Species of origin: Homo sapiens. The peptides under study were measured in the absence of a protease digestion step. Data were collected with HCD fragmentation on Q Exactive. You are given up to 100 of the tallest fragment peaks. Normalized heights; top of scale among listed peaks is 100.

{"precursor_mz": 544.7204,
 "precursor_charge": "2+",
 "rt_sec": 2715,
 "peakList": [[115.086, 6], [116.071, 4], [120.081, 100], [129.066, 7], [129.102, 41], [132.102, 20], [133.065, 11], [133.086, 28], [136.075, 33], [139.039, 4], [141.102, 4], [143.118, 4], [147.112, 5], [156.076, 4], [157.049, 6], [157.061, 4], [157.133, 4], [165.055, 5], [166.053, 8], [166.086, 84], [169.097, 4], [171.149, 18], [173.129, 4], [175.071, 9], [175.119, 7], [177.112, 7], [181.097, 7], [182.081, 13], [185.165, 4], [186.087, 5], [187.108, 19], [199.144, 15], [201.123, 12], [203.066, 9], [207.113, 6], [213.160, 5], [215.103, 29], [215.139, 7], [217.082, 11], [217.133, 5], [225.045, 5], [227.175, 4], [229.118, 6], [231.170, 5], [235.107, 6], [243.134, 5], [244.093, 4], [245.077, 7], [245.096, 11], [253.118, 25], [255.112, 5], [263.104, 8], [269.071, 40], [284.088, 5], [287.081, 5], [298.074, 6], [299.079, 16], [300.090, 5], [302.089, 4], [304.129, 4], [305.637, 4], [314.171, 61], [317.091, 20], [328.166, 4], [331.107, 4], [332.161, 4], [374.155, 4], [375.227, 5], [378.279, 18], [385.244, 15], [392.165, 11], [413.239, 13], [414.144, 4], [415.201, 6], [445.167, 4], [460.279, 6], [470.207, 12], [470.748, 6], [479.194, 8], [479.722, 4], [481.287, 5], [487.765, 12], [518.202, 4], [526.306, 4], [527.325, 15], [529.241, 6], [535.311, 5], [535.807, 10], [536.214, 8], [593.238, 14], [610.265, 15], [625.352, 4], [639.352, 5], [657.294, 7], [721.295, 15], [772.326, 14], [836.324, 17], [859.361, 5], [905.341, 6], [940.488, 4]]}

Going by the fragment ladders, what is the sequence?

With m/z 544.7204 and charge 2+, the precursor has a neutral mass of 1087.426 Da.

b ions in order from the N-terminus, measured from a proton (1.007):
b2 245.096: +244.089 = a gap that fits D + E, or M(+15.99) + P (order open)
b3 392.165: +147.069 = F
b4 479.194: +87.029 = S
b5 536.214: +57.020 = G
b6 593.238: +57.024 = G
b7 721.295: +128.057 = Q
b8 836.324: +115.029 = D
End of the b ladder to MH+ - H2O: 234.10 = a gap that fits A + Y, or F + S, or H + P (order open)

So far the sequence reads [244.089 Da]FSGGQD[234.10 Da], with masses in place of the unread parts.

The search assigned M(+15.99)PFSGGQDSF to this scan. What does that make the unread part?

244.089 Da is M(+15.99)P, whose residues add up to 244.088.
234.10 Da is SF, whose residues add up to 234.100.
Its calculated mass is 1087.428 Da, and the precursor gives 1087.426.

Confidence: secure, 99%
Marked peaks:
y1 166.086
y2 253.118
b2 245.096
b3 392.165
b4 479.194
b5 536.214
b6 593.238
b7 721.295
b8 836.324
y2-H2O 235.107
b2-CH4SO 181.097
b3-CH4SO 328.166
b3-H2O 374.155
b5-H2O 518.202
b6-CH4SO 529.241
b7-CH4SO 657.294
b8-CH4SO 772.326
b9-CH4SO 859.361
b9-H2O 905.341
int(PFS) 332.161
immonium F 120.081